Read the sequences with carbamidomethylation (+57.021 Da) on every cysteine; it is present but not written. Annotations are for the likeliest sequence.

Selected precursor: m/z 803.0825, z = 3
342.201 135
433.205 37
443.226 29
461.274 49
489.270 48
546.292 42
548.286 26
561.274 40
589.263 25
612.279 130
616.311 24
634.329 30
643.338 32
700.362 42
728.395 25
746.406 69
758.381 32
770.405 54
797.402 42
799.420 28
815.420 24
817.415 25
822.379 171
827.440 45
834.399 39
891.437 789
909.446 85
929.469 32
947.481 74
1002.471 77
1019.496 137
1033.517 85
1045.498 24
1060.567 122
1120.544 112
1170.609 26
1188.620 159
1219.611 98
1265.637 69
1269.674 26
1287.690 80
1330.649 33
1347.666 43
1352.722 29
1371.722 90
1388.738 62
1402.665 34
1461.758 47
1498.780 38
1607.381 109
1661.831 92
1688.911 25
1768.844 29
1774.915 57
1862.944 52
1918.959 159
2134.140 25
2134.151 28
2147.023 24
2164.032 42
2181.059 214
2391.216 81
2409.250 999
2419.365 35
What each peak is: 342.201 b3, 433.205 int. LDFG, 443.226 int. SNLQ, 461.274 a4, 489.270 b4, 546.292 b5, 612.279 y5, 728.395 b7-H2O, 746.406 b7, 797.402 prec-NH3^3+, 815.420 b8-H2O, 827.440 y8-CH4SO, 891.437 y8, 929.469 b9-H2O, 947.481 b9, 1002.471 y9-NH3, 1019.496 y9, 1033.517 y19^2+, 1060.567 b10, 1120.544 y10, 1170.609 b11-H2O, 1188.620 b11, 1219.611 y11, 1269.674 b12-H2O, 1287.690 b12, 1330.649 y12-NH3, 1347.666 y12, 1371.722 b13-NH3, 1388.738 b13, 1498.780 b14-H2O, 1661.831 y15, 1774.915 y16, 1918.959 y18, 2164.032 y20-NH3, 2181.059 y20
Putative IDs:
1. LLDFGSLSNLQVTQPT[-18.0106]VGM[+15.9949]NFK (confidence 85%)
PTMs: dehydration on T16 and oxidation on M19
Molecular formula: C108H171N27O33S
Error: +0.1 ppm
Cleavages seen: 13 of 21
From protein: Small ribosomal subunit protein eS17 (Rps17, P63276)
Position in protein: 108-129
Residues the ladder does not order: S8-N9, P15-V17, G18-K22

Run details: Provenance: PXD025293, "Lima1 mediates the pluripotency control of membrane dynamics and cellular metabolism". Origin (species): Mus musculus. Experimental condition: treatment: proximity-dependent biotinylation of Lima1 interactors; extract: anti-biotin antibody enrichment of biotinylated peptides. The peptides result from digestion with trypsin. Data acquired on timsTOF Pro. Fragments with a clear isotope pattern were recalculated as singly charged ions.